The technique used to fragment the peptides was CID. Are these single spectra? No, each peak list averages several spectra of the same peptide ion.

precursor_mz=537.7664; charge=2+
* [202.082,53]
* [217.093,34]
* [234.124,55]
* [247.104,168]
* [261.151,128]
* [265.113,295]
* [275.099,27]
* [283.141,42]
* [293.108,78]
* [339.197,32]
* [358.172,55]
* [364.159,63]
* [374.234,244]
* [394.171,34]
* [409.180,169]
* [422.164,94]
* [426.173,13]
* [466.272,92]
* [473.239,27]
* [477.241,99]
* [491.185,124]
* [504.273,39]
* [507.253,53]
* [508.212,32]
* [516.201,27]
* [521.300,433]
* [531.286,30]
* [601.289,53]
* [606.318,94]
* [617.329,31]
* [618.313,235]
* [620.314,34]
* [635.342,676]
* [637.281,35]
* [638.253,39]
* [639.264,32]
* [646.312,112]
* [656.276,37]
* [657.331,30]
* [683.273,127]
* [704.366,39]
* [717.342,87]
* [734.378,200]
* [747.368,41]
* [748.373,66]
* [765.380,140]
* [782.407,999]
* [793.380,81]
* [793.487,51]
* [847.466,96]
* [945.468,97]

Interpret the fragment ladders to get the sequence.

From precursor m/z 537.7664 and charge 2+, the neutral mass comes to 1073.518 Da.

Reading from the C-terminal end, the y series starts at water plus a proton (19.018):
y2 261.151: +242.133 = a gap that fits E + L/I, or K + N (order open)
y3 374.234: +113.083 = L/I
y4 521.300: +147.066 = F
y5 635.342: +114.042 = N
y6 782.407: +147.065 = F
y7 945.468: +163.061 = Y
Remainder from the last y ion to MH+: 129.06 = E

Putting the steps together: EYFNFL<gap 242.133>. This is not a full sequence. L is written for L/I.

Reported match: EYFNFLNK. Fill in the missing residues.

- NK: calculated 242.138, observed 242.133
Its calculated mass is 1073.518 Da, and the precursor gives 1073.518.

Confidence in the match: 0.99
Marked peaks:
782.407	y6
635.342	y5
521.300	y4
265.113	a2
374.234	y3
618.313	y5-NH3
409.180	FNF internal
765.380	y6-NH3
261.151	y2
683.273	b5-H2O
945.468	y7
422.164	b3-H2O
293.108	b2
504.273	y4-NH3
275.099	b2-H2O
473.239	y7(2+)